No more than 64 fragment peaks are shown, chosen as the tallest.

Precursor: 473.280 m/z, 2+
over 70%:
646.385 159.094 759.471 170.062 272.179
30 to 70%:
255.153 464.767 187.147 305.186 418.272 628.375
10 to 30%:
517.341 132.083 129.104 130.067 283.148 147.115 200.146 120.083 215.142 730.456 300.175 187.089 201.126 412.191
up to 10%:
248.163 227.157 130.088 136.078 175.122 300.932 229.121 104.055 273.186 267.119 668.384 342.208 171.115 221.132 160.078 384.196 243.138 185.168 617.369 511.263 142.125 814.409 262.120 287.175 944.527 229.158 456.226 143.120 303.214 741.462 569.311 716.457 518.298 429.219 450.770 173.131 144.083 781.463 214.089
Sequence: WLEVLGTK
Estimated probability: 99%
Other candidates: nothing close
PTMs: none; Matched intensity: 57%; Cleavages seen: 7 of 7; Protein's organism: Carnobacterium maltaromaticum; Neutral mass: 944.545 Da; Residues the ladder does not order: none
Ion assignments:
y1-H2O	129.104
y1-NH3	130.088
internal-LG-CO	143.120
y1	147.115
imm. W	159.094
internal-LG	171.115
y4-NH3^2	201.126
internal-EV	229.121
internal-LE	243.138
y2	248.163
a2	272.179
y3-H2O	287.175
b2	300.175
y3	305.186
internal-LEV	342.208
y4	418.272
b3	429.219
precursor-NH3^2	464.767
y5	517.341
y6-H2O	628.375
y6	646.385
y7-H2O	741.462
y7	759.471
Probable second peptide in the scan: LTFNYLVLHGDK, charge 3, m/z 473.93; its peaks: b2 215.142, y4 456.226, y5 569.311, y6 668.384, y7 781.463, y8 944.527

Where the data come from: Recorded for this sample: material: bacterial cells; medium: meat simulation medium; time: exponential growth phase. Proteins were proteolysed with trypsin. MS/MS on Q Exactive HF-X, fragmentation by HCD.